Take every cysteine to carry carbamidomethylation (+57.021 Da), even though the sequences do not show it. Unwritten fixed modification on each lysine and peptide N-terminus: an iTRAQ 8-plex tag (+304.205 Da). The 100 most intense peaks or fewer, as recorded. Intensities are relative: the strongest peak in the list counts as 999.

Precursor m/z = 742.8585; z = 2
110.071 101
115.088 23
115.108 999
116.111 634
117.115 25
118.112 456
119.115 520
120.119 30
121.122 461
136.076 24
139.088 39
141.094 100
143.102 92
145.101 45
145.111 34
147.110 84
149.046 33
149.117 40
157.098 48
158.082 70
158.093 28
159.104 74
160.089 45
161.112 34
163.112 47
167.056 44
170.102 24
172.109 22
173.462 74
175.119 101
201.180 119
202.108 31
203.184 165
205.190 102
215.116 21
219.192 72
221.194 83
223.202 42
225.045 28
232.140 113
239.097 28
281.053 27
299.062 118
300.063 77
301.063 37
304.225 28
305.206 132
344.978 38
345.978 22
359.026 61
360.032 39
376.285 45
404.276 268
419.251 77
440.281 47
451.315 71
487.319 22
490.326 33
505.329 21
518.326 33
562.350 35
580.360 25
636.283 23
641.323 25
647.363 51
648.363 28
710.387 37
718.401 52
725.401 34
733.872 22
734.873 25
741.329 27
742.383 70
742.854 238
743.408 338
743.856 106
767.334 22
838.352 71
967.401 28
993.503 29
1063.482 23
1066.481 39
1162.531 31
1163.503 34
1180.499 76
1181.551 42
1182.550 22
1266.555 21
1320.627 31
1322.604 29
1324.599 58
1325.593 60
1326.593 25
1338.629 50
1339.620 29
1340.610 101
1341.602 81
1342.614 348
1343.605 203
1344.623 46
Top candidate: NVEAMSGMEGR
Assignment confidence: 0.99
Molecular formula: C52[13C]7H101N18[15N]O21S2; Mass error: -2.8 ppm; Share of listed intensity explained: 43%; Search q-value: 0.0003
Ion assignments:
y1	175.119
y2	232.140
y6	636.283
y7	767.334
y8	838.352
y9	967.401
y10	1066.481
b1	419.251
b2	518.326
b3	647.363
b4	718.401
b7	993.503
y1-NH3	158.093
y2-NH3	215.116
a2	490.326
reporter ion	115.108
reporter ion	116.111
reporter ion	117.115
reporter ion	118.112
reporter ion	119.115
reporter ion	120.119
reporter ion	121.122
b3 13C	648.363

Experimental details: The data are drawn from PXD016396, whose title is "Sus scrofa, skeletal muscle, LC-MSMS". The sample material stems from Sus scrofa domesticus. Conditions of this sample: run type: fraction series; strain: Duroc x Landrace x Large White crossbred; material: longissimus dorsi skeletal muscle; multiplexed diets: control (1.31% lysine), lysine deficiency (0.83% lysine), lysine rescue, pooled reference; fraction: 8. Cleaved with trypsin. Acquisition: HCD on Orbitrap Fusion.